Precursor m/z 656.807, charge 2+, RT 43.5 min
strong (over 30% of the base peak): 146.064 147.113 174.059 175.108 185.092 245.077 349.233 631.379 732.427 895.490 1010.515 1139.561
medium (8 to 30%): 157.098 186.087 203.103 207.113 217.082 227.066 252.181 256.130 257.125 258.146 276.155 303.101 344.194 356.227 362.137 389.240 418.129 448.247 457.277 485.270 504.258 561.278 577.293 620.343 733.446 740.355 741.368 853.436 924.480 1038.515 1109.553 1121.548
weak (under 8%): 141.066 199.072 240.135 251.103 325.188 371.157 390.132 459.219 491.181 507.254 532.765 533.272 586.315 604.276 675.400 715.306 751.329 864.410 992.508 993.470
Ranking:
* [Acetyl]-MEDYTK[GG]IEK - 99%
Mods: acetylation on the N-terminus and a diglycine remnant of ubiquitin on K6
Intensity explained: 59%
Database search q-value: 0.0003
Precursor neutral mass: 1311.599 Da
Order not fixed by the main ion series: none
Identified fragments: a1 (146.064), y1 (147.113), b1 (174.059), int(ED-CO) (217.082), int(ED-H2O) (227.066), int(ED) (245.077), y2-H2O (258.146), y2 (276.155), b2 (303.101), int(TK[GG]) (344.194), int(K[GG]I) (356.227), y3 (389.240), a3 (390.132), b3 (418.129), y6++ (448.247), int(TK[GG]I) (457.277), int(K[GG]IE) (485.270), int(YTK[GG]) (507.254), y8-H2O++ (561.278), int(YTK[GG]I) (620.343), y4 (631.379), y5 (732.427), y6 (895.490), y7-H2O (992.508), y7 (1010.515), y8-H2O (1121.548), y8 (1139.561)

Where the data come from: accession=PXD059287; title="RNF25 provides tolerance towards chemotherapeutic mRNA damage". The biological material was derived from Homo sapiens. Recorded for this sample: strain: HAP1; material: cells; dose: 5 µM; time: 4 hours; extract: diGly (ubiquitin remnant) peptide enrichment. enzyme=trypsin. These are HCD spectra acquired on Q Exactive Plus.